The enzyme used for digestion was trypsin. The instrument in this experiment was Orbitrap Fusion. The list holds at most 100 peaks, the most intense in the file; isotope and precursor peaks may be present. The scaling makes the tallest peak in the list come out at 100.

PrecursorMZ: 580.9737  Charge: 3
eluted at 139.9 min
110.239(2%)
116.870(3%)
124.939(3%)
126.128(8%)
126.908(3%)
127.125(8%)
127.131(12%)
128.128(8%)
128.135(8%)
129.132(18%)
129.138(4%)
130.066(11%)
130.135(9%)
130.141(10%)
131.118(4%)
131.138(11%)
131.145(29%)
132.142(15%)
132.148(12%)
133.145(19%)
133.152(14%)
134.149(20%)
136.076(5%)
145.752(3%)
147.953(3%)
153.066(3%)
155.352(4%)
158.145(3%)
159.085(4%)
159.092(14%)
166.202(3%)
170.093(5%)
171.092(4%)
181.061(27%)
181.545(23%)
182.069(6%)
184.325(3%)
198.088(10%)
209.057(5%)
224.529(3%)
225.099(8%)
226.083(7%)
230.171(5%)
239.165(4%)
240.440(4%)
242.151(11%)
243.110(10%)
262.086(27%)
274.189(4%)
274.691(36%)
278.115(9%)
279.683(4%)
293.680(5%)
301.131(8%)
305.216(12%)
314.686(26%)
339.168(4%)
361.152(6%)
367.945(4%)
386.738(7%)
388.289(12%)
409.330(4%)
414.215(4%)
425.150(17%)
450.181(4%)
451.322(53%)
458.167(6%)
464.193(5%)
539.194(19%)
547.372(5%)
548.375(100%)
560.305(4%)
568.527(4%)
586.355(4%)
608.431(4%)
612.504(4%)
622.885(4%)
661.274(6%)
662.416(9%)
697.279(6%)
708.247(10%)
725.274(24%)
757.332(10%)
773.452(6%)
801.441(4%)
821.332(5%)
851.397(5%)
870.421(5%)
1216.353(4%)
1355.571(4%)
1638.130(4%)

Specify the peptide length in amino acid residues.
11 residues in total.

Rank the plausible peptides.
#1 NM(ox)YNWLLQNPK(tmtpro) (confident, 99%)

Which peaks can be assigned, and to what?
tag reporter (126.128), tag reporter (127.125), tag reporter (127.131), tag reporter (128.128), tag reporter (128.135), tag reporter (129.132), tag reporter (129.138), tag reporter (130.135), tag reporter (130.141), tag reporter (131.138), tag reporter (131.145), tag reporter (132.142), tag reporter (132.148), tag reporter (133.145), tag reporter (133.152), tag reporter (134.149), Imm-Y (136.076), Imm-W (159.092), b2-CH4SO (198.088), int. LQ (242.151), int. QN (243.110), b2 (262.086), y2++ (274.691), int. YN (278.115), int. NW (301.131), intact tag (305.216), b3-CH4SO (361.152), int. NWL (414.215), b3 (425.150), y1 (451.322), int. YNW (464.193), b4 (539.194), y2 (548.375), b5-CH4SO (661.274), y3 (662.416), a5 (697.279), b5-NH3 (708.247), b5 (725.274), y4-NH3 (773.452), b6-NH3 (821.332)